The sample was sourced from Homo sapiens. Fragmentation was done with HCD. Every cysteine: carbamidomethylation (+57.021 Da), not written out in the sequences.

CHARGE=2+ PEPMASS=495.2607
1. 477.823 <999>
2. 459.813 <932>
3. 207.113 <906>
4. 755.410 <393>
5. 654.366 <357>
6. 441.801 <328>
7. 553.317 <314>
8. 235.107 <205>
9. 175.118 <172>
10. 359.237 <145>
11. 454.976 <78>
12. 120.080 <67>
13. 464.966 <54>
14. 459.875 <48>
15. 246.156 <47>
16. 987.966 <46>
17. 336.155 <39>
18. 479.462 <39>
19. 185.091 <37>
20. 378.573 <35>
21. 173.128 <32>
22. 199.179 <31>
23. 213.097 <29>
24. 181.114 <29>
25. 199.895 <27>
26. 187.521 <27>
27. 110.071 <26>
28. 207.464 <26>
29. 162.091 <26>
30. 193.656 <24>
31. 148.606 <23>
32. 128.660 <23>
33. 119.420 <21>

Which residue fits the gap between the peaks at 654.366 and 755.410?
The match is threonine (T): gap 101.044, residue mass 101.048.

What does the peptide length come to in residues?
The peptide is 9 residues long.

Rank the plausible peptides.
1) SFTTGHLAR (confidence 99%)

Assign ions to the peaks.
imm(H) 110.071, imm(F) 120.080, y1 175.118, a2 207.113, b2 235.107, y2 246.156, b3 336.155, y3 359.237, y5 553.317, y6 654.366, y7 755.410

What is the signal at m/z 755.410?
The annotation at m/z 755.410 is y7, which stands for the last 7 residues (TTGHLAR), charge 1+.

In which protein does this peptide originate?
Ras and Rab interactor 1 (RIN1, Q13671), residues 19 to 27.